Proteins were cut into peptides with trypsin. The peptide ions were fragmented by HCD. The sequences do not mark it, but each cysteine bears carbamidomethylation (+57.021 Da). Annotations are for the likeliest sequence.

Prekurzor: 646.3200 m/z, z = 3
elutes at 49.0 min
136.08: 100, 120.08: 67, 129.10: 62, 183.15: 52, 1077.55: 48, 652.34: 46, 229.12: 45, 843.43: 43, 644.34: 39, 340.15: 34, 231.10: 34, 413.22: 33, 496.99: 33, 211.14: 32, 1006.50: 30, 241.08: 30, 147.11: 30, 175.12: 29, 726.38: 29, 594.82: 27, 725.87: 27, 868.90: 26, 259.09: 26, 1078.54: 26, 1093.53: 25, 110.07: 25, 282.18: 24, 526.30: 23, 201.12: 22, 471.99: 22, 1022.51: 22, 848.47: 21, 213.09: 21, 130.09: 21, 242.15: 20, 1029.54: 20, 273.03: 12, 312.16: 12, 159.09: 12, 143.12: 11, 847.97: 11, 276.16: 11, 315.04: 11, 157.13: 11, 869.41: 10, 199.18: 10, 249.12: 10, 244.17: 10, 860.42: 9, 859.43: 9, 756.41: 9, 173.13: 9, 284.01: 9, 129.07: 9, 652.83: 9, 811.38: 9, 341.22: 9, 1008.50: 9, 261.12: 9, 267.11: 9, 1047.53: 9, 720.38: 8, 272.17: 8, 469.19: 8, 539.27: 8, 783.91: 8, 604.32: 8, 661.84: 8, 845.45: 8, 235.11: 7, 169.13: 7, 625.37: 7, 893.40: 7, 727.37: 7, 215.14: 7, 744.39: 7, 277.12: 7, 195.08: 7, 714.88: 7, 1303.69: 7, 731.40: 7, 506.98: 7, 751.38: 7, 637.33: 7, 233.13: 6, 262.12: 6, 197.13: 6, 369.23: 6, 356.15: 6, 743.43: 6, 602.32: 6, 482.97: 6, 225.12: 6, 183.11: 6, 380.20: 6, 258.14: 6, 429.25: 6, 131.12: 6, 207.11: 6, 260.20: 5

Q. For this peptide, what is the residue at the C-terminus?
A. That is lysine (K).

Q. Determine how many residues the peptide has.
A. 16 amino acid residues.

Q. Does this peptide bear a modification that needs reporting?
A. Reportable modification: yes; oxidation on M11.

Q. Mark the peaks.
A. 147.11 [y1]; 276.16 [y2]; 413.22 [y3]; 207.11 [y3++]; 526.30 [y4]; 625.37 [y5]; 859.43 [y7]; 1093.53 [y9]; 652.34 [y11++]; 725.87 [y12++]; 259.09 [b2]; 129.10 [y1-H2O]; 130.09 [y1-NH3]; 258.14 [y2-H2O]; 1029.54 [y9-CH4SO]; 241.08 [b2-H2O]; 340.15 [b3-H2O]; 469.19 [b4-H2O]; 231.10 [a2]; 282.18 [internal-PIA]; 110.07 [imm(H)]; 120.08 [imm(F)]; 136.08 [imm(Y)]; 726.38 [y12++ isotope]

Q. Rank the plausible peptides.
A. EEVEFPIAYSM[+15.9949]VIHEK
Confidence in the match: 0.95
Also possible: none

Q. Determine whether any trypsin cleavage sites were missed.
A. No missed sites.